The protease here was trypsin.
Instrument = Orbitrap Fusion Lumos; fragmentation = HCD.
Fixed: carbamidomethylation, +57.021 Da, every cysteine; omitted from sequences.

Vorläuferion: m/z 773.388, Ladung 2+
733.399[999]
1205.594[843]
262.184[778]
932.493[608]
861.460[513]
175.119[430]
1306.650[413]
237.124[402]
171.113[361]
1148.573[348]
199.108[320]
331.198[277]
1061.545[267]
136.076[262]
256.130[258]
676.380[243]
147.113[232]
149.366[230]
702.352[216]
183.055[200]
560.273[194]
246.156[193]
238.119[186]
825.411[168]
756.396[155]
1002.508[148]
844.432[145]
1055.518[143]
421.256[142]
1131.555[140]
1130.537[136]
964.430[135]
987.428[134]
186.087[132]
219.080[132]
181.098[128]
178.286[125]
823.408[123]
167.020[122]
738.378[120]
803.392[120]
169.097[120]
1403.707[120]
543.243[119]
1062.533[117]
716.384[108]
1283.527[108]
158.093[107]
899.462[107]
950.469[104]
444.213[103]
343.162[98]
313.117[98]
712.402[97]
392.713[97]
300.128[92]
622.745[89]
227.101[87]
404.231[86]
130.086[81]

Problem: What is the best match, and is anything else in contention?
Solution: AAPTGSEAQGPSAFVR (very high)

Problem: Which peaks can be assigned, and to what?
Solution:
158.093  y1-NH3
169.097  int. AP
171.113  int. PT-CO
175.119  y1
181.098  int. PT-H2O
186.087  int. QG
199.108  int. PT
238.119  int. PTG-H2O
256.130  int. PTG
343.162  int. PTGS
404.231  y3-NH3
421.256  y3
543.243  int. PTGSEA
676.380  y6
702.352  y14(2+)
716.384  y7-NH3
733.399  y7
844.432  y8-NH3
861.460  y8
932.493  y9
1061.545  y10
1131.555  y11-NH3
1148.573  y11
1205.594  y12
1306.650  y13
1403.707  y14

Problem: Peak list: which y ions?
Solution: y1, y3, y6, y7, y8, y9, y10, y11, y12, y13 and y14.

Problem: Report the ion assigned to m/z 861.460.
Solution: The signal at m/z 861.460 is annotated y8: the last 8 residues (QGPSAFVR), charge 1+.

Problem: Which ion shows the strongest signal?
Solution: The peak at m/z 733.399 is the ion y7, which here means the last 7 residues (GPSAFVR), charge 1+.